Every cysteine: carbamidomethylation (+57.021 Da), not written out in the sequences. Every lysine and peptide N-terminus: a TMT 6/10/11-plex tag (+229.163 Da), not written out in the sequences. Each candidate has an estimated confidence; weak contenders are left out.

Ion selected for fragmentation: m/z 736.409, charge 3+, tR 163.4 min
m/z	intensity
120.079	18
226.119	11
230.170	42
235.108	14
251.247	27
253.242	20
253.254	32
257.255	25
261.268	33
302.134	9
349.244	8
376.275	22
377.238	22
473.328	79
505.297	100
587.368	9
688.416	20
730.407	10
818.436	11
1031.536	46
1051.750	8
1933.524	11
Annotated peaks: y1+ (376.275), y2+ (473.328), y3+ (587.368), y4+ (688.416), b1+ (377.238), b2+ (505.297), b4+ (730.407), b7+ (1031.536), a1+ (349.244), internal-QP (226.119), internal-SVD (302.134), F immonium (120.079), cleaved tag (230.170)
What it could be:
1. FQPQSVDFLDITNPK - high
Elemental formula: C96[13C]8H161N21[15N]2O29
Calculated monoisotopic mass: 2206.2040 Da
Matched intensity: 69%
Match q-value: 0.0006
Source protein: Ubiquitin fusion degradation protein 1 (MGAL_10B074245, A0A8B6GXN4)
Observed mass: 2206.205 Da
Residues the ladder does not order: P3-Q4, S5-D7, F8-I11

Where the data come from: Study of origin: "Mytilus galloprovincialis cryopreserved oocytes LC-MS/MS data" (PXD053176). Sample origin: Mytilus galloprovincialis. Sample details: material: oocytes; multiplexed conditions: seawater control, DMSO 1.5 M, ethylene glycol 1.5 M, each cryoprotectant with flash freezing or monitored slow freezing; fraction: 6. Protease used: trypsin. Instrument = LTQ Orbitrap Elite.